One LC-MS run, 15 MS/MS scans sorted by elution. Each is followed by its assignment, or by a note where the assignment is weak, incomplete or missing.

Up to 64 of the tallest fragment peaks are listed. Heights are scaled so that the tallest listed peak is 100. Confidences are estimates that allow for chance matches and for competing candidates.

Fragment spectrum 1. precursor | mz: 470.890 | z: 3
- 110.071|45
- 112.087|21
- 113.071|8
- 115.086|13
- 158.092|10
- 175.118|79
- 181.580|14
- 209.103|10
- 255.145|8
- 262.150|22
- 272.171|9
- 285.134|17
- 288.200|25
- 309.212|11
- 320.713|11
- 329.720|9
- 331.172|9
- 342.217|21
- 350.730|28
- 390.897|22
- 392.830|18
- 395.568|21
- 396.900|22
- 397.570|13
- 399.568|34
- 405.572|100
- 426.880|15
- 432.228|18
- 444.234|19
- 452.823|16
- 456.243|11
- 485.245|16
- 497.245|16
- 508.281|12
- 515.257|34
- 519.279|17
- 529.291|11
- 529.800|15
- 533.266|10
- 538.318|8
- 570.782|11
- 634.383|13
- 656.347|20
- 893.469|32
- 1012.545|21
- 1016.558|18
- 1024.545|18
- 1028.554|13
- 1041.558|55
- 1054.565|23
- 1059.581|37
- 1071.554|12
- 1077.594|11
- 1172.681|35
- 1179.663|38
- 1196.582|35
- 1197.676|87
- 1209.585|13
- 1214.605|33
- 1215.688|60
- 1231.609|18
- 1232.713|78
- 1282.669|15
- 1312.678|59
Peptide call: not identified

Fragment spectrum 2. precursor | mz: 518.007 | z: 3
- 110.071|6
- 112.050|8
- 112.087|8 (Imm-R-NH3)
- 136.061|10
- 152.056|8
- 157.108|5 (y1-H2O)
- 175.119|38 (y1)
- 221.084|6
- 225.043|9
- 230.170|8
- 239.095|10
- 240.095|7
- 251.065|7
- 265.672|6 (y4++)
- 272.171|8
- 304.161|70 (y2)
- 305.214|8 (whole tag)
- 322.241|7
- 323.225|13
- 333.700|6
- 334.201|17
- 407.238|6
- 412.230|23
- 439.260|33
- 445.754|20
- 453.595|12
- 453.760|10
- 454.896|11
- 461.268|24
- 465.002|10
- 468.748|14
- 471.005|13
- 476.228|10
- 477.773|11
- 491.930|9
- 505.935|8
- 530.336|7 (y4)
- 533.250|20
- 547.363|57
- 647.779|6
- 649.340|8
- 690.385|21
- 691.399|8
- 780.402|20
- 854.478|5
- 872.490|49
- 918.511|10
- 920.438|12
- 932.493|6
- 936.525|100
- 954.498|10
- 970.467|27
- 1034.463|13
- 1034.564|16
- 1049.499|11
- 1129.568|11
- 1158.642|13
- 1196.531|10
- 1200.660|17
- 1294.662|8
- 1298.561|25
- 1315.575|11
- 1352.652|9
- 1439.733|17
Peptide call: [+304.2071]-TAK[+304.2071]LILER
Est. probability: 35%
Other possibilities: nothing close

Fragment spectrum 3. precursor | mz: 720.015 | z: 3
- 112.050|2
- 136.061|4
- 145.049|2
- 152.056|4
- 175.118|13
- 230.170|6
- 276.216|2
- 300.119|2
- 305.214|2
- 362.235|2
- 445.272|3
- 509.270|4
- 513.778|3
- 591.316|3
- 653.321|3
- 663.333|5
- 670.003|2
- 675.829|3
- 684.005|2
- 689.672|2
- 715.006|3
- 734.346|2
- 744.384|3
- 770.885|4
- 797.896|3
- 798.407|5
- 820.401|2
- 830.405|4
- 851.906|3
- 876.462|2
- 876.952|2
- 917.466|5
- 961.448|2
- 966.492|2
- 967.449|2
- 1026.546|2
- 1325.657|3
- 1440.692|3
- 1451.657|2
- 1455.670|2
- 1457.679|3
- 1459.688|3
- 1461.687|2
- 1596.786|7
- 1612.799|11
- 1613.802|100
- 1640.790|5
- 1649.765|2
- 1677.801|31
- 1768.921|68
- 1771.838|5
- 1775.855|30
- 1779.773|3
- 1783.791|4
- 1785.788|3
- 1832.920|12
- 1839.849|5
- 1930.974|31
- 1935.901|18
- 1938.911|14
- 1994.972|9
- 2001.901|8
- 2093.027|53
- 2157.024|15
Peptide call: unknown

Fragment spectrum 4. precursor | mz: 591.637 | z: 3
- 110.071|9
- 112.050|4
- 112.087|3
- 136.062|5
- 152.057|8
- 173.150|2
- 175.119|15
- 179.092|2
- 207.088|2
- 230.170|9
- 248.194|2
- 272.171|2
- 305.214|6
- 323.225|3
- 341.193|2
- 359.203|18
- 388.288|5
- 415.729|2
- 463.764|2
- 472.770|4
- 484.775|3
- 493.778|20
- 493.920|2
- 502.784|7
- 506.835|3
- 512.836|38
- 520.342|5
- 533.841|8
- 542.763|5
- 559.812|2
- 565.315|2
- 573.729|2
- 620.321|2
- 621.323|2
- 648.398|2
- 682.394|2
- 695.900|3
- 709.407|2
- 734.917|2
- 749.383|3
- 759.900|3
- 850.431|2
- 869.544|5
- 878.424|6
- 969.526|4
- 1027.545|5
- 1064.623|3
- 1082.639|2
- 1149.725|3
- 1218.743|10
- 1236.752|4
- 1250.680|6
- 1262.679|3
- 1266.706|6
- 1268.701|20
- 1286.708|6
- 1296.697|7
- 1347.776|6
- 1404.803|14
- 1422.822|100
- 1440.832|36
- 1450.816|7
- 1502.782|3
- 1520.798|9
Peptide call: unassigned

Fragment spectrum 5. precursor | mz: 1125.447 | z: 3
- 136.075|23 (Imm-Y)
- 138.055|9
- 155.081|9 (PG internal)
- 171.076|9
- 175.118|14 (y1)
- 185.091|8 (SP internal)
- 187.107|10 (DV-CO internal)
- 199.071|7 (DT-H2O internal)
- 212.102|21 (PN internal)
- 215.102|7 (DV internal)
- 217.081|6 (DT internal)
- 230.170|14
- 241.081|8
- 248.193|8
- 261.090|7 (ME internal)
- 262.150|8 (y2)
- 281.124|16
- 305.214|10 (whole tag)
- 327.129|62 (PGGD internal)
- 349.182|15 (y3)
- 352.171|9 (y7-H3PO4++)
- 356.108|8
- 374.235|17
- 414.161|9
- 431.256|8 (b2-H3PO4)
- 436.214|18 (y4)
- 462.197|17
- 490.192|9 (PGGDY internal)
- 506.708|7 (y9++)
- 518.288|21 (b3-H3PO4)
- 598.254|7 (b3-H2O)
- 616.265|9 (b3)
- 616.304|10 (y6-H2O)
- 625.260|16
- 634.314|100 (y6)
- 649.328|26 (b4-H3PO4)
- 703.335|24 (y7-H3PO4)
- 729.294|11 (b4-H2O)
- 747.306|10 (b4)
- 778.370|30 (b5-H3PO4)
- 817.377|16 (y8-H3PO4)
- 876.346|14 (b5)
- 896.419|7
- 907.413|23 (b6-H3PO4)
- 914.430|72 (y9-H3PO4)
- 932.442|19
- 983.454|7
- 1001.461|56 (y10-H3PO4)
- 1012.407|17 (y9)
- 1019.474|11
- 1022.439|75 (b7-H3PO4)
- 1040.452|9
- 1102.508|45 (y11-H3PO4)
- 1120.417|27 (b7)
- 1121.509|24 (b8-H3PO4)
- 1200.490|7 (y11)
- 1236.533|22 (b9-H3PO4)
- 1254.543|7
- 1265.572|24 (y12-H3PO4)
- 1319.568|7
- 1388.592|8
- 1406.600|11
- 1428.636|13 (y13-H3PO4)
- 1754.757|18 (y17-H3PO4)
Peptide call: [+304.2071]-S[+79.9663]GSMEEDVDTSPGGDYYTSPNS[+79.9663]PTSSSR
Est. probability: 90%
Other possibilities: [+304.2071]-SGS[+79.9663]MEEDVDTSPGGDYYTSPNS[+79.9663]PTSSSR (confidence 5%)
Bond coverage: 11 of 27; Protein match: Nuclear factor 1 C-type (Nfic, P70255); Residues: 284-311

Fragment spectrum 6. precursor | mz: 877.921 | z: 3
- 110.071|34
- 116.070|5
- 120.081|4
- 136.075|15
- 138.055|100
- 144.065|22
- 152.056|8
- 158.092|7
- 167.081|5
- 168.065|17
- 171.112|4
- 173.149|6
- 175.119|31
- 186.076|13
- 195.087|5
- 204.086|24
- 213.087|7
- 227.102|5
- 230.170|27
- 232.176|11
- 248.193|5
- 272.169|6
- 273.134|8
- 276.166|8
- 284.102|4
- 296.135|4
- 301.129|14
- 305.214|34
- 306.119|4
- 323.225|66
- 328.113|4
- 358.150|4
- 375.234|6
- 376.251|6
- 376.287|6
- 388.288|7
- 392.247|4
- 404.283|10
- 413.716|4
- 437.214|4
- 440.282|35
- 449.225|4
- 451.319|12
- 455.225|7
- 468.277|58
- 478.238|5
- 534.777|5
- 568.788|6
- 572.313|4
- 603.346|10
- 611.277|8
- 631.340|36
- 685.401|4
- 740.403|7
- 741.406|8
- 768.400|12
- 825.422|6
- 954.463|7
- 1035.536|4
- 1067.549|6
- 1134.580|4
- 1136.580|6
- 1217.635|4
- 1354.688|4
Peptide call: none found

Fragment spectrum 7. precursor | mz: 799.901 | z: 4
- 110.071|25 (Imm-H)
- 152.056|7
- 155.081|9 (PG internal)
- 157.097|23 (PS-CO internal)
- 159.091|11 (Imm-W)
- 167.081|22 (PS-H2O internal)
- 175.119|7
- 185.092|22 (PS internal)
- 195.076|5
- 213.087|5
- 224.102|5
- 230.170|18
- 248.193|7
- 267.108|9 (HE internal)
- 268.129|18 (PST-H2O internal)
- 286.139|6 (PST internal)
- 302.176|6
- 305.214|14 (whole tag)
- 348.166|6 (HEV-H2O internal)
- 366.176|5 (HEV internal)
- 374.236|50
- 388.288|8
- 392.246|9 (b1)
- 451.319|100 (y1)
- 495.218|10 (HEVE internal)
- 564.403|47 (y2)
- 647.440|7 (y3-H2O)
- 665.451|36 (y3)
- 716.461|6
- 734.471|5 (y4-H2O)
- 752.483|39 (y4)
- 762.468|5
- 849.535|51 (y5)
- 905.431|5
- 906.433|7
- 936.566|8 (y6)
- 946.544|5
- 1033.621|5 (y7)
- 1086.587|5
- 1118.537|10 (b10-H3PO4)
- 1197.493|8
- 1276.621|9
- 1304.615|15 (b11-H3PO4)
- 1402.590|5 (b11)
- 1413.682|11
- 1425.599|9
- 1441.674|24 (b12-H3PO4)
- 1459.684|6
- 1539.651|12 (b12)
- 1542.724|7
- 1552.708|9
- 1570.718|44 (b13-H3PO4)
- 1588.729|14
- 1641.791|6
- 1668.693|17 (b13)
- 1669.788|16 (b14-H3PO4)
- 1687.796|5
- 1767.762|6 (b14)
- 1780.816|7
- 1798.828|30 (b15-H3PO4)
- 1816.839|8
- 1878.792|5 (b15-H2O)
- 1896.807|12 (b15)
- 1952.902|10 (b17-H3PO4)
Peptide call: [+304.2071]-SPGS[+79.9663]GSQSSGWHEVEPGLPSPSTLK[+304.2071]
Est. probability: 35%
Other possibilities: [+304.2071]-S[+79.9663]PGSGSQSSGWHEVEPGLPSPSTLK[+304.2071] (confidence 35%); [+304.2071]-SPGSGS[+79.9663]QSSGWHEVEPGLPSPSTLK[+304.2071] (confidence 15%); [+304.2071]-SPGSGSQSS[+79.9663]GWHEVEPGLPSPSTLK[+304.2071] (confidence 5%)
Protein match: Nuclear factor 1 A-type (Nfia, Q02780); Residues: 323-347

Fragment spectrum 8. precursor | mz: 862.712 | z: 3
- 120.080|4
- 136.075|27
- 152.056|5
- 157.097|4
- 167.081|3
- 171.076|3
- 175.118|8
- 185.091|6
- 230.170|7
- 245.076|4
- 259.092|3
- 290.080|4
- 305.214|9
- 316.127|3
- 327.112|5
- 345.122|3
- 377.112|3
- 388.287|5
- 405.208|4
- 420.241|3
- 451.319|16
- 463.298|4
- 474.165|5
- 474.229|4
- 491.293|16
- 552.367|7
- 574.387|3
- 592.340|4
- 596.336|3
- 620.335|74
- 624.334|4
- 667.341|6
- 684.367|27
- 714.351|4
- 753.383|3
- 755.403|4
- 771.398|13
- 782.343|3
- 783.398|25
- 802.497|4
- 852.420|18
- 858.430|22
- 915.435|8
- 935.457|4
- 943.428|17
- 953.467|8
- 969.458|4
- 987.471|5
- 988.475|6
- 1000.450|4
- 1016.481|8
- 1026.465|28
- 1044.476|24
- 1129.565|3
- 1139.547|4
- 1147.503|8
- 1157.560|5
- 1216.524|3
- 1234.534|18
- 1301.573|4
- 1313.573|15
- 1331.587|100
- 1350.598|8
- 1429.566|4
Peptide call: no confident match

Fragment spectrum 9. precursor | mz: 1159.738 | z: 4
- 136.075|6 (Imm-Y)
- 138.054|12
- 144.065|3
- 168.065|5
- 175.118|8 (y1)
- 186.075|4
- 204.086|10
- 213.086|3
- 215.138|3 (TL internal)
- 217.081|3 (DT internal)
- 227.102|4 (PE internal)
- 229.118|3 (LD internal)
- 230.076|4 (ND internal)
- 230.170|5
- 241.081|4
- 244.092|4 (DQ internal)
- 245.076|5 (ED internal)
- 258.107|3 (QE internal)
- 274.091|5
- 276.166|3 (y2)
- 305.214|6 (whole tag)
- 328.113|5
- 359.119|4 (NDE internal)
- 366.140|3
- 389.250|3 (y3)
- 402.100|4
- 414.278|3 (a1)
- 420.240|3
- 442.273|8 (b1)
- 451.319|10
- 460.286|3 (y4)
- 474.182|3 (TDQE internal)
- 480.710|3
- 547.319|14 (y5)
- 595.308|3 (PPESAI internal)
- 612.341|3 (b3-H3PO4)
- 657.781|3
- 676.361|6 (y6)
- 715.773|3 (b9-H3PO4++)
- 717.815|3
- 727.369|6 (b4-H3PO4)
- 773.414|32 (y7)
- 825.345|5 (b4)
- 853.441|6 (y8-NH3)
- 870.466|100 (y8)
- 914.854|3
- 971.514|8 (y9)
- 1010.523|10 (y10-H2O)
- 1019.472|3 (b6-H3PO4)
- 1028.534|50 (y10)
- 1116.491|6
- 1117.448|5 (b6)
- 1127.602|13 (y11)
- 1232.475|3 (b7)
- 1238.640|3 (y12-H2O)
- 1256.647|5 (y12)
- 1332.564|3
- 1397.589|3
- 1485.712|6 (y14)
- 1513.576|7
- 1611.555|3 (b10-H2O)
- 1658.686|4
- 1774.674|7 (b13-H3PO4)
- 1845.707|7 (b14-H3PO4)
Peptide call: [+304.2071]-HTS[+79.9663]DYEDT[+79.9663]DTEGGAYTDQELDETLNDEVGTPPESAITR
Est. probability: 55%
Other possibilities: [+304.2071]-HT[+79.9663]SDYEDT[+79.9663]DTEGGAYTDQELDETLNDEVGTPPESAITR (confidence 35%)
Protein match: Tight junction protein 1 (Tjp1, P39447); Residues: 839-876

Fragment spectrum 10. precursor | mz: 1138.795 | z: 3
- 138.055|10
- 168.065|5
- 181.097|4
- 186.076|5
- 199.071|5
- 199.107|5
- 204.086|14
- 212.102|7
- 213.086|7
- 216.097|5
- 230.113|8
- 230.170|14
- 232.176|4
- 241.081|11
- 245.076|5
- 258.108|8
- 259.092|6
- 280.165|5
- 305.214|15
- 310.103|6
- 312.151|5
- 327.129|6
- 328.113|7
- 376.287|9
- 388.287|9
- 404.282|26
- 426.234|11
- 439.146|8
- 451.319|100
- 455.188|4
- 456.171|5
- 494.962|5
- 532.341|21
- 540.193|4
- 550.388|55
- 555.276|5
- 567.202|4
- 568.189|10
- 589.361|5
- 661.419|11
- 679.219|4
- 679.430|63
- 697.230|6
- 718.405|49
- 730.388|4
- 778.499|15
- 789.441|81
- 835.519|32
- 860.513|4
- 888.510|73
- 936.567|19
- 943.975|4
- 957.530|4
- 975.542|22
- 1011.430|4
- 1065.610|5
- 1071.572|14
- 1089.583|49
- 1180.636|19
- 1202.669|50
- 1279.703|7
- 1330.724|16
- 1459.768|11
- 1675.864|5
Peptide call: unassigned

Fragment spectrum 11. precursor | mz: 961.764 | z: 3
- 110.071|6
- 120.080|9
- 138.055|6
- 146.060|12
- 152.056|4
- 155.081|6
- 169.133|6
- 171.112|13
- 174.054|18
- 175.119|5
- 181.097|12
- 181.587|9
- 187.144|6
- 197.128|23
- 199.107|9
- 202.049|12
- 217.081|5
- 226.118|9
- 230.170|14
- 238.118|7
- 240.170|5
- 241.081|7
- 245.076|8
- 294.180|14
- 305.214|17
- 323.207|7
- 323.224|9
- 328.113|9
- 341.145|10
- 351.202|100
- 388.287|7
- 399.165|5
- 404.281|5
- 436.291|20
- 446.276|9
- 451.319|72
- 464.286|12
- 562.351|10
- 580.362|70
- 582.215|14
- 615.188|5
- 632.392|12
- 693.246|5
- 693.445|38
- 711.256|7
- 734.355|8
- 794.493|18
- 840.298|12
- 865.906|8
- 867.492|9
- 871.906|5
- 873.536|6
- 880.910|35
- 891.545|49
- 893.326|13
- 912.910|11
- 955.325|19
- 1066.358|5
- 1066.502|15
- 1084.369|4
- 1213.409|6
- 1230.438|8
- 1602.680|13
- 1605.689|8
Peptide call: no confident match

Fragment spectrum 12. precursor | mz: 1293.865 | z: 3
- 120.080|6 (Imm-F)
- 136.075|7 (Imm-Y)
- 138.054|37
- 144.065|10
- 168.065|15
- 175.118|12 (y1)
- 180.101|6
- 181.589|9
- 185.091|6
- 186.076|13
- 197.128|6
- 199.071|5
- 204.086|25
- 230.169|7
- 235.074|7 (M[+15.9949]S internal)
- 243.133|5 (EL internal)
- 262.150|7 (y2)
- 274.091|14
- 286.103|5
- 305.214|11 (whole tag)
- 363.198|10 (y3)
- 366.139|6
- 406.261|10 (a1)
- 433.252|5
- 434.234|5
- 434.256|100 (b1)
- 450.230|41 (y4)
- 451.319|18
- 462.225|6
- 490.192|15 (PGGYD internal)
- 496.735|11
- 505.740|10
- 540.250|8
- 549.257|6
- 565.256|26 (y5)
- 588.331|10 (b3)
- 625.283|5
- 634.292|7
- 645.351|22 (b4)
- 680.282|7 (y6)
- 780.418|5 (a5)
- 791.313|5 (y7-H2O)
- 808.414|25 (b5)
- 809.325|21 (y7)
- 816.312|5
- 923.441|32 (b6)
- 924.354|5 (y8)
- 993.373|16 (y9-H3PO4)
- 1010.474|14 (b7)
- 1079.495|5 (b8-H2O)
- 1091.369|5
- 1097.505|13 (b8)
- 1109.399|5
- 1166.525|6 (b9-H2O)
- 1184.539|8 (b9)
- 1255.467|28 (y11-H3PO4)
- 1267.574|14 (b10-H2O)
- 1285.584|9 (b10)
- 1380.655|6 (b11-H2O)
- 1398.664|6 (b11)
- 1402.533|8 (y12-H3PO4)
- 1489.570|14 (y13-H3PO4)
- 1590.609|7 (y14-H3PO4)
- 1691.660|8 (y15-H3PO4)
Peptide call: [+304.2071]-EPGGYDSSSTLM[+15.9949]SSELETTSFFDS[+79.9663]DEDDSTSR
Est. probability: 99%
Other possibilities: nothing close
Bond coverage: 18 of 31; Protein match: Segment polarity protein dishevelled homolog DVL-3 (Dvl3, Q61062); Residues: 169-200

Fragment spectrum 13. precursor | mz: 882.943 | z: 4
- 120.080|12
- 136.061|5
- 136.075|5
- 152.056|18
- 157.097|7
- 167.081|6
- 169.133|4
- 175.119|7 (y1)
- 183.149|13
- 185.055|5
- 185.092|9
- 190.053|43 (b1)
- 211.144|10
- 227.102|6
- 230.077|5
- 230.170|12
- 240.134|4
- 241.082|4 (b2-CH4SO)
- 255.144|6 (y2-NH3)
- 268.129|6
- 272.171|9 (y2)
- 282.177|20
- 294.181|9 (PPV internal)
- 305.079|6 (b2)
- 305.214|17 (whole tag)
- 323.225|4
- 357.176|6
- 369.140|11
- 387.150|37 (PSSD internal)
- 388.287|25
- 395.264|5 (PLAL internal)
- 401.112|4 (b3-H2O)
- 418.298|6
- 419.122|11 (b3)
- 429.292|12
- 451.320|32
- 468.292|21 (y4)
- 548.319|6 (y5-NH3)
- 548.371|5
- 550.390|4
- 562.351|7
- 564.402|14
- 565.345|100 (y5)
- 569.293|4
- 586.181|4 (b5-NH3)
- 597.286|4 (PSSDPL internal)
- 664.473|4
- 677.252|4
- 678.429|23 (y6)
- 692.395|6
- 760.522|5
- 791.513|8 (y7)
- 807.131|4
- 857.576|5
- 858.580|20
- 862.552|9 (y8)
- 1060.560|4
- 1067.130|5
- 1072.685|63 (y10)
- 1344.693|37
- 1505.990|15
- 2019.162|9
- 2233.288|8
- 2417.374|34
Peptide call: [+42.0106]-M[+15.9949]DNPSSDPLPSTLS[+79.9663]GEEEK[+304.2071]PLALLPPVPR
Est. probability: 20%
Other possibilities: [+42.0106]-M[+15.9949]DNPSSDPLPS[+79.9663]TLSGEEEK[+304.2071]PLALLPPVPR (confidence 20%); [+42.0106]-M[+15.9949]DNPS[+79.9663]SDPLPSTLSGEEEK[+304.2071]PLALLPPVPR (confidence 20%); [+42.0106]-M[+15.9949]DNPSS[+79.9663]DPLPSTLSGEEEK[+304.2071]PLALLPPVPR (confidence 15%)

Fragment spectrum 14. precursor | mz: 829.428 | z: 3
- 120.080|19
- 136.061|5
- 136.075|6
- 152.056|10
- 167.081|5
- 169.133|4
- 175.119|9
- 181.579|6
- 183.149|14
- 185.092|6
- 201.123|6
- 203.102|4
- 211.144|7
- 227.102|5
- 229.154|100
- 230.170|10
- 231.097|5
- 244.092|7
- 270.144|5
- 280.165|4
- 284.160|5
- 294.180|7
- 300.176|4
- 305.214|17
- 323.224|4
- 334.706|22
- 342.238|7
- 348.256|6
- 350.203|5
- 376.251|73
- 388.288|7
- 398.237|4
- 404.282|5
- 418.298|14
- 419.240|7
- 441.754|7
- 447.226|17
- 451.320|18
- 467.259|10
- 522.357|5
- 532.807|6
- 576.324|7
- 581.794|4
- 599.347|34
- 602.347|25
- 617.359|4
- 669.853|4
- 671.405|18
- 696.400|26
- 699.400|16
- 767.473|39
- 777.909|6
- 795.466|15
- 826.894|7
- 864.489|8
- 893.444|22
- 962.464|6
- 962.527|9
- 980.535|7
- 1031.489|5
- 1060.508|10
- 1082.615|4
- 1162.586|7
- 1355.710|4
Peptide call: no confident match

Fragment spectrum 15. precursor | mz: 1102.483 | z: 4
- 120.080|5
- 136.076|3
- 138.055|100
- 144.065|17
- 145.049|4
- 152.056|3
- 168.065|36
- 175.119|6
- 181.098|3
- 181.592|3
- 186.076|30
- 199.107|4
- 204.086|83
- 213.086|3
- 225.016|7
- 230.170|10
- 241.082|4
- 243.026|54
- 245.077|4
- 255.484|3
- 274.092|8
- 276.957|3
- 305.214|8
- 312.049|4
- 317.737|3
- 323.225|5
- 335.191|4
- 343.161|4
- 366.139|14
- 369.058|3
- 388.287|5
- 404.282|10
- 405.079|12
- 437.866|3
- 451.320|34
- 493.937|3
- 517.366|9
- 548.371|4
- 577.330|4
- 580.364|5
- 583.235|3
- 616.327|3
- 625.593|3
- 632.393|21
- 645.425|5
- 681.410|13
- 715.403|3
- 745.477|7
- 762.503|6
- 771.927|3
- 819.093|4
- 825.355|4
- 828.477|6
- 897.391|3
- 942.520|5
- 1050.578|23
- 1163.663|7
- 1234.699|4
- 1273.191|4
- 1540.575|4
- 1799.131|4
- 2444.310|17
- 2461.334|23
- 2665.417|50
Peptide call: no peptide assigned

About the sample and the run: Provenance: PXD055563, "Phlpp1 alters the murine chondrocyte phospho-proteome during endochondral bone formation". Source organism: Mus musculus. Experimental condition: material: chondrocytes; extract: phosphopeptide enriched (Fe-NTA); fraction: 08. For digestion, trypsin was used. Instrument | Orbitrap Fusion Lumos.